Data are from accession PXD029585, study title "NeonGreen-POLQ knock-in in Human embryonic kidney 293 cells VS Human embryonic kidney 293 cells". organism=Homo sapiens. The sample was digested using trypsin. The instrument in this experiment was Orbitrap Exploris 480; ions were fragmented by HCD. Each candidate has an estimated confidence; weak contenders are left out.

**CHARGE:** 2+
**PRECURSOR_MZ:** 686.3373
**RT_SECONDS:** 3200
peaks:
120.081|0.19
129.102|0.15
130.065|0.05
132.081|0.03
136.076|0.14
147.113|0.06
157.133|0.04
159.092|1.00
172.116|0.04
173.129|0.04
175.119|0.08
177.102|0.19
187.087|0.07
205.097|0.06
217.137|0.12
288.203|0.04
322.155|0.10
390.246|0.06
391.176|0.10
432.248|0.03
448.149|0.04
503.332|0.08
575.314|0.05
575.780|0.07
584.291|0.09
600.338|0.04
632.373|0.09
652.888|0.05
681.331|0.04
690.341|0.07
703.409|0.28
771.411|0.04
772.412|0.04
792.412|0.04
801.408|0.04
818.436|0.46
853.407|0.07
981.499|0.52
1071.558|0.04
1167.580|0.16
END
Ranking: {"GFWYDAEISRK": 0.99}
Modifications: none
Molecular formula: C64H90N16O18
Theoretical neutral mass: 1370.6619 Da
Error: -1.3 ppm
Observed mass: 1370.660 Da
Matched peaks:
159.092: immonium W
981.499: y8
818.436: y7
703.409: y6
120.081: immonium F
177.102: a2
1167.580: y9
129.102: y1-H2O
136.076: immonium Y
391.176: b3
632.373: y5
584.291: y9²⁺
503.332: y4
187.087: b2-H2O
575.780: y9-NH3²⁺
390.246: y3
147.113: y1
205.097: b2
801.408: y7-NH3